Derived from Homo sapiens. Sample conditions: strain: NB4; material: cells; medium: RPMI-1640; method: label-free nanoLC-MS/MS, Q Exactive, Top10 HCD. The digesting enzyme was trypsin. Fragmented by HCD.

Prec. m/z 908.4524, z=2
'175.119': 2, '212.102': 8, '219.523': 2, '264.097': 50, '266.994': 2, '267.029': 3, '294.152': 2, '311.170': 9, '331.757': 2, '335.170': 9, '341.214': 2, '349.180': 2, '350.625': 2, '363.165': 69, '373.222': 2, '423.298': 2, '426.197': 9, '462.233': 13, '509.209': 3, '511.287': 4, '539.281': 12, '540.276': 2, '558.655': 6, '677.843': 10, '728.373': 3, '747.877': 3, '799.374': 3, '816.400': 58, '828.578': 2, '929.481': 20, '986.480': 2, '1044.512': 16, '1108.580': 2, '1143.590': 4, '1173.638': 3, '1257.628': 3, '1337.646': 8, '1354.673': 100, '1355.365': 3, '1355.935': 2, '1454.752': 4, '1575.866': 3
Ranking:
1. [Carbamyl]-GYVVPNVDLPPLC[Carbamidomethyl]SSR - 0.99
Mods: carbamylation on the N-terminus and carbamidomethylation on C13 | Precursor error: -4.6 ppm | Protein's organism: Homo sapiens | Neutral mass: 1814.890 Da
Marked peaks: y1 (175.119) | y3 (349.180) | y4 (509.209) | y7 (816.400) | y8 (929.481) | y9 (1044.512) | y10 (1143.590) | y11 (1257.628) | y12 (1354.673) | y12^2 (677.843) | b2 (264.097) | b3 (363.165) | b4 (462.233) | y7-NH3 (799.374) | y12-NH3 (1337.646) | a3 (335.170) | internal PN (212.102) | internal VPN (311.170) | internal PNVD (426.197) | internal PNVDL (539.281)